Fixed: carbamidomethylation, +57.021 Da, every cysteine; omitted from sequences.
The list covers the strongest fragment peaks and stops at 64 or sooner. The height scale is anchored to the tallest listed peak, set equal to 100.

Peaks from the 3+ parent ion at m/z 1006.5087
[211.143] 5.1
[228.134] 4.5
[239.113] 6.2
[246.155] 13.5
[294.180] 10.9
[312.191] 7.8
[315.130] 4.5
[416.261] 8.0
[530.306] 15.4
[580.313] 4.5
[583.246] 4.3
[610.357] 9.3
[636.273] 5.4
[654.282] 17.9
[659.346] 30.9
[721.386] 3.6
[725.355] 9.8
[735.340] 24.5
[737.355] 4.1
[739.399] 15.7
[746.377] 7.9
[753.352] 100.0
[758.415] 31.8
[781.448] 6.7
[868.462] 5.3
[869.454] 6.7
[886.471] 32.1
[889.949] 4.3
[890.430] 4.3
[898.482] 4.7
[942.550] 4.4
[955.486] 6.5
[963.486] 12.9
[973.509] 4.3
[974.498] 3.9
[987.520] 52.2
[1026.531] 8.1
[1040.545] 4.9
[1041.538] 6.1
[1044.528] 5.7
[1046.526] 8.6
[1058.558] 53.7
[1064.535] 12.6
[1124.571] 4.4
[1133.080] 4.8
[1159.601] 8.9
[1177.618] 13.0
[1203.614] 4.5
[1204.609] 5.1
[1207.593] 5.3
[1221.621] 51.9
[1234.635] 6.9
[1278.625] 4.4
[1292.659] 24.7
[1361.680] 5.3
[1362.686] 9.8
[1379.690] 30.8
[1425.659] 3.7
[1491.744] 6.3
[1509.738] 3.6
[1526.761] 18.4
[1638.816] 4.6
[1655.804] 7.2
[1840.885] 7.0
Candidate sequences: {"THTQDAVPLTLGQEFSAYATQVENGIAR": "99%"}
Modifications: none
Monoisotopic mass: 3016.4890 Da
Mass error: +5.0 ppm
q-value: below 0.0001
Peak annotations:
[211.143] 5.1 <internal PL>
[228.134] 4.5 <internal QV>
[239.113] 6.2 <b2+>
[246.155] 13.5 <y2+>
[294.180] 10.9 <internal PLT-H2O>
[312.191] 7.8 <internal PLT>
[315.130] 4.5 <internal QDA>
[416.261] 8.0 <y4+>
[530.306] 15.4 <y5+>
[580.313] 4.5 <b11-H2O++>
[583.246] 4.3 <b5+>
[610.357] 9.3 <internal PLTLGQ>
[636.273] 5.4 <b6-H2O+>
[654.282] 17.9 <b6+>
[659.346] 30.9 <y6+>
[721.386] 3.6 <none>
[725.355] 9.8 <a7+>
[735.340] 24.5 <b7-H2O+>
[737.355] 4.1 <none>
[739.399] 15.7 <none>
[746.377] 7.9 <b14++>
[753.352] 100.0 <b7+>
[758.415] 31.8 <y7+>
[781.448] 6.7 <none>
[868.462] 5.3 <y8-H2O+>
[869.454] 6.7 <y8-NH3+>
[886.471] 32.1 <y8+>
[889.949] 4.3 <none>
[890.430] 4.3 <b17-NH3++>
[898.482] 4.7 <none>
[942.550] 4.4 <none>
[955.486] 6.5 <none>
[963.486] 12.9 <b9+>
[973.509] 4.3 <none>
[974.498] 3.9 <none>
[987.520] 52.2 <y9+>
[1026.531] 8.1 <none>
[1040.545] 4.9 <y10-H2O+>
[1041.538] 6.1 <y10-NH3+>
[1044.528] 5.7 <none>
[1046.526] 8.6 <b10-H2O+>
[1058.558] 53.7 <y10+>
[1064.535] 12.6 <b10+>
[1124.571] 4.4 <y21-NH3++>
[1133.080] 4.8 <y21++>
[1159.601] 8.9 <b11-H2O+>
[1177.618] 13.0 <b11+>
[1203.614] 4.5 <y11-H2O+>
[1204.609] 5.1 <y11-H2O+ 13C>
[1207.593] 5.3 <none>
[1221.621] 51.9 <y11+>
[1234.635] 6.9 <b12+>
[1278.625] 4.4 <none>
[1292.659] 24.7 <y12+>
[1361.680] 5.3 <y13-H2O+>
[1362.686] 9.8 <b13+>
[1379.690] 30.8 <y13+>
[1425.659] 3.7 <none>
[1491.744] 6.3 <b14+>
[1509.738] 3.6 <y14-NH3+>
[1526.761] 18.4 <y14+>
[1638.816] 4.6 <b15+>
[1655.804] 7.2 <y15+>
[1840.885] 7.0 <y17+>

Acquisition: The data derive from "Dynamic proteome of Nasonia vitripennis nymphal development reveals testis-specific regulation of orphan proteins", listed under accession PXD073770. Species: Nasonia vitripennis. Protease: trypsin. Instrument for these spectra: Q Exactive HF.